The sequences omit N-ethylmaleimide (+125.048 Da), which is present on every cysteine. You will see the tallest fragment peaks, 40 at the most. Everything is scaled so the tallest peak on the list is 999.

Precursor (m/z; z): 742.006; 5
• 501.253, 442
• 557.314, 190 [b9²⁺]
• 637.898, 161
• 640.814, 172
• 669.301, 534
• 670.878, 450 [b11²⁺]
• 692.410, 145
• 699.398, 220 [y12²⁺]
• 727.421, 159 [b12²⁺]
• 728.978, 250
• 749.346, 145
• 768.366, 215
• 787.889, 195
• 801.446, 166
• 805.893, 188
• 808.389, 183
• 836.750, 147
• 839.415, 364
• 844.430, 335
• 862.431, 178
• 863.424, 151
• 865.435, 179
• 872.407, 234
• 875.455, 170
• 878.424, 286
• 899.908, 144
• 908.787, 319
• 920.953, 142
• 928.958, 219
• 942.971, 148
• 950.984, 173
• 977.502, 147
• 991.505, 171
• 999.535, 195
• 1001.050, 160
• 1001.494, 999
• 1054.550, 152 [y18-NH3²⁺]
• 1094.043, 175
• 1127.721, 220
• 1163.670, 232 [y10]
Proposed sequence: VRLLPHSFYINLQQGQDIWPHPVIAFHLNPR
Confidence: tentative
Other candidates: none
Neutral mass: 3704.994 Da

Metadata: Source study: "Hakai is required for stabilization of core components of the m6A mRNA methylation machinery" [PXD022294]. Species sampled: Drosophila melanogaster. Conditions of this sample: strain: S2R+; material: cells; genotype: control knockdown (lacZ dsRNA). The sample was digested using trypsin. Spectra from Q Exactive Plus, fragmentation method HCD.